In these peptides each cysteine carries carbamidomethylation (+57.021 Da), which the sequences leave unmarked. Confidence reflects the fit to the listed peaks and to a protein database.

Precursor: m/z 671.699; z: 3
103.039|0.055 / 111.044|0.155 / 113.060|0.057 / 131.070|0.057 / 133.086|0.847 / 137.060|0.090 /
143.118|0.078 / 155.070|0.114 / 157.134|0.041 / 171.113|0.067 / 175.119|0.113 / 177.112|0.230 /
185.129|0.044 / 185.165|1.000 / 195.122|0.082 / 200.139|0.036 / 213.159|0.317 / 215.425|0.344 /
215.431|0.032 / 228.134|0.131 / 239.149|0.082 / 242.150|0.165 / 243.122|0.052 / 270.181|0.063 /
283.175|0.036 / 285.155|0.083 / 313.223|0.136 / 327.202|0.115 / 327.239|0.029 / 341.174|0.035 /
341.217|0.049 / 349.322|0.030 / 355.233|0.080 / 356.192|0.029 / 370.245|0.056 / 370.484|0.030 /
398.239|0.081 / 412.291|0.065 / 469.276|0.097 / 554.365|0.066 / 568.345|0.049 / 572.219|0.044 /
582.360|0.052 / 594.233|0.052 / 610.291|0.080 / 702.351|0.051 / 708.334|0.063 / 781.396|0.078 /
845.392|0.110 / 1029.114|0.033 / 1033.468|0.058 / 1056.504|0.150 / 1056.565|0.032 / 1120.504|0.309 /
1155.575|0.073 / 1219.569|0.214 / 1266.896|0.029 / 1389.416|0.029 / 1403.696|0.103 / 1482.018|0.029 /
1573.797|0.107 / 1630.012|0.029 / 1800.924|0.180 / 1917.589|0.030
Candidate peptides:
  VLGGIGIAIVSTSHGIM[Oxidation]TDR [99%]
PTMs: oxidation on M17
Calculated mass: 2012.0725 Da
Protein's organism: Synechocystis sp.
Residues the ladder does not order: V1-L2, G6-I7, A8-I9, T12-S13, G15-D19
Matched peaks:
185.165 a2+
213.159 b2+
1120.504 y10+
1219.569 y11+
1800.924 y18+
242.150 internal GIA
1056.504 y10-CH4SO+
228.134 internal LGG
327.202 b4+
175.119 y1+
845.392 y7+
1573.797 y15+
1403.696 y13+
285.155 internal GGIG
355.233 internal IGIA
610.291 y11++
781.396 y7-CH4SO+
1155.575 y11-CH4SO+
270.181 b3+
708.334 y6+
1033.468 y9+
702.351 y13++
341.217 internal LGGI

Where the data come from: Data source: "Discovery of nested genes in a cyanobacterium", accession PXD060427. The sample was sourced from Synechocystis sp. PCC 6803. Conditions of this sample: strain: PCC 6803 wild type; material: cells; genotype: wild type carrying rhamnose-inducible FLAG-tagged protein plasmid; medium: CD medium, high-density cultivation; time: 24 h after rhamnose induction; extract: anti-FLAG co-immunoprecipitation eluate. Cleavage enzyme: trypsin. The experiment used Q Exactive HF as its mass spectrometer. Fragment m/z values are singly charged equivalents where a charge could be assigned, and as recorded otherwise.